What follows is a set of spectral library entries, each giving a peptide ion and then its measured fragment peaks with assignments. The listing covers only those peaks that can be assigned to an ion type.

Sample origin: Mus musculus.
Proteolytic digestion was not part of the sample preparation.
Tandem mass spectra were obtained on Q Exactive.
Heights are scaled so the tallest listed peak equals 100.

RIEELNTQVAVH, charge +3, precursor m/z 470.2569
101.072; 14 = imm Q
102.055; 24 = imm E
110.072; 64 = imm H
156.077; 94 = y1+
237.133; 5 = y2-H2O+
255.145; 22 = y2+
270.193; 8 = b2+
319.172; 5 = y6-NH3++
326.182; 27 = y3+
399.234; 19 = b3+
425.251; 30 = y4+
500.282; 18 = a4+
510.263; 4 = b4-H2O+
528.276; 100 = b4+
536.280; 22 = y5-NH3+
553.308; 10 = y5+
613.366; 10 = a5+
623.353; 5 = b5-H2O+
641.360; 47 = b5+
654.358; 10 = y6+
727.407; 8 = a6+
755.403; 48 = b6+
768.396; 4 = y7+
856.455; 13 = b7+
Match confidence: near certain, 99%

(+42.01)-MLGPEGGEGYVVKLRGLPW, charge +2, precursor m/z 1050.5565
136.076; 3 = imm Y
205.097; 2 = y1+
284.123; 7 = GPE internal
287.142; 6 = b2+
302.150; 24 = y2+
341.145; 3 = GPEG internal
344.163; 6 = b3+
397.208; 3 = LGPE internal
470.188; 3 = PEGGE internal
527.208; 3 = PEGGEG internal
570.257; 1 = b5+
628.356; 5 = y5+
741.440; 7 = y6+
765.924; 5 = y14++
869.534; 11 = y7+
968.609; 10 = y8+
1067.673; 5 = y9+
1230.729; 3 = y10+
1287.756; 12 = y11+
1416.794; 3 = y12+
1473.808; 5 = y13+
1530.846; 5 = y14+
1628.846; 2 = b15+
1756.934; 25 = y16+
1770.954; 5 = a17+
1795.935; 2 = y17-H2O+
1798.960; 9 = b17+
1813.958; 26 = y17+
1927.043; 20 = y18+
2100.089; 100 = p+
Match confidence: very likely, 90%

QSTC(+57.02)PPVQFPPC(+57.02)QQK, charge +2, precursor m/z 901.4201
101.071; 6 = a1+
129.102; 8 = y1-H2O+
133.043; 5 = imm C(cam)
147.112; 3 = y1+
294.181; 5 = PPV internal
299.137; 9 = b3-H2O+
422.240; 9 = PPVQ internal
459.164; 5 = b4-H2O+
460.153; 2 = b4-NH3+
477.176; 4 = b4+
563.254; 3 = y4+
569.308; 7 = PPVQF internal
660.311; 9 = y5+
740.336; 3 = y6-NH3+
757.365; 59 = y6+
880.402; 3 = b8-H2O+
904.432; 13 = y7+
1015.468; 6 = y8-NH3+
1027.458; 5 = b9-H2O+
1032.487; 4 = y8+
1228.611; 12 = y10+
1325.667; 100 = y11+
1485.710; 3 = y12+
Match confidence: near certain, 99%

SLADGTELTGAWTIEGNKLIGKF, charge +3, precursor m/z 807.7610
120.081; 4 = imm F
141.065; 3 = GT-H2O internal
159.076; 4 = GT internal
159.091; 10 = imm W
173.128; 100 = a2+
185.128; 2 = LA internal
186.123; 14 = GK internal
187.071; 3 = AD internal
187.144; 2 = LT-CO internal
201.123; 53 = b2+
215.138; 4 = LT internal
231.097; 2 = TE internal
244.092; 2 = ADG internal
254.149; 2 = b3-H2O+
256.092; 3 = DGT-H2O internal
272.159; 9 = b3+
274.102; 2 = DGT internal
294.180; 4 = y2+
345.140; 2 = ADGT internal
351.201; 16 = y3+
387.187; 4 = b4+
403.145; 2 = DGTE internal
416.189; 2 = TGAW internal
464.285; 6 = y4+
527.242; 2 = b6-H2O+
577.371; 3 = y5+
656.280; 2 = b7-H2O+
705.467; 2 = y6+
876.528; 11 = y8+
1005.571; 11 = y9+
1118.655; 8 = y10+
1219.695; 16 = y11+
1405.781; 14 = y12+
1476.816; 2 = y13+
1533.840; 17 = y14+
1634.884; 24 = y15+
1747.970; 16 = y16+
1859.001; 4 = y17-H2O+
1877.009; 14 = y17+
1978.065; 7 = y18+
2017.072; 4 = y19-H2O+
2035.080; 18 = y19+
2132.094; 5 = y20-H2O+
2150.107; 21 = y20+
2203.126; 12 = y21-H2O+
2221.145; 35 = y21+
Match confidence: near certain, 99%